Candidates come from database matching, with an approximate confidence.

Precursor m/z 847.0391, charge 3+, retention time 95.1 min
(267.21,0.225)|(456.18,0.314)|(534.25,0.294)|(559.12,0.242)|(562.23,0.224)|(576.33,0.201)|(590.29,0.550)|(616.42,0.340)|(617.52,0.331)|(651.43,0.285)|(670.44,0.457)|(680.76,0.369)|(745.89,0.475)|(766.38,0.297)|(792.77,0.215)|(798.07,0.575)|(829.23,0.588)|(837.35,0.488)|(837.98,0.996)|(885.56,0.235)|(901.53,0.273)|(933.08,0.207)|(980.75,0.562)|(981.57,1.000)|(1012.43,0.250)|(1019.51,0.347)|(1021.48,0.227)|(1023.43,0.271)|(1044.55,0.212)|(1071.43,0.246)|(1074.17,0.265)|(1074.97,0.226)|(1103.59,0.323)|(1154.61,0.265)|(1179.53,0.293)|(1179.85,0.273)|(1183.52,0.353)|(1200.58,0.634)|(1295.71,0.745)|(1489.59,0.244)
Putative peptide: GGDMVRPGDWEC[Carbamidomethyl]PSC[Carbamidomethyl]GLNVFASK
How sure: probable, 90%
Other contenders: none close
Elemental formula: C107H163N31O35S3; Monoisotopic mass: 2538.1090 Da; Precursor error: -5.3 ppm; Share of listed intensity explained: 24%; Cleavages seen: 5 of 22; From protein: CSD domain-containing protein (AB1Y20_008758, A0AB34ITB0); Location: 210-232; Protein's organism: Prymnesium parvum
Peak assignments:
(267.21,0.225) "none"|(456.18,0.314) "none"|(534.25,0.294) "y(5)-NH3"|(559.12,0.242) "none"|(562.23,0.224) "none"|(576.33,0.201) "none"|(590.29,0.550) "y(11)(2+)"|(616.42,0.340) "b(6)"|(617.52,0.331) "none"|(651.43,0.285) "none"|(670.44,0.457) "y(12)(2+)"|(680.76,0.369) "b(12)(2+)"|(745.89,0.475) "none"|(766.38,0.297) "none"|(792.77,0.215) "none"|(798.07,0.575) "none"|(829.23,0.588) "none"|(837.35,0.488) "none"|(837.98,0.996) "none"|(885.56,0.235) "b(9) or y(15)(2+)"|(901.53,0.273) "none"|(933.08,0.207) "none"|(980.75,0.562) "none"|(981.57,1.000) "none"|(1012.43,0.250) "none"|(1019.51,0.347) "none"|(1021.48,0.227) "none"|(1023.43,0.271) "none"|(1044.55,0.212) "b(19)(2+)"|(1071.43,0.246) "b(10)"|(1074.17,0.265) "none"|(1074.97,0.226) "none"|(1103.59,0.323) "none"|(1154.61,0.265) "none"|(1179.53,0.293) "y(11)"|(1179.85,0.273) "none"|(1183.52,0.353) "none"|(1200.58,0.634) "b(11)"|(1295.71,0.745) "none"|(1489.59,0.244) "none"

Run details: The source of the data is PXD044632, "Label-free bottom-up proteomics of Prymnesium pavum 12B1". Organism: Prymnesium parvum. Experimental condition: strain: 12B1; material: lyophilized cell pellet; extract: tryptic peptides (urea/SDS lysate). Enzyme: trypsin. Acquisition details: instrument Orbitrap Fusion, fragmentation CID. Expect fragment mass errors of up to 0.5 m/z.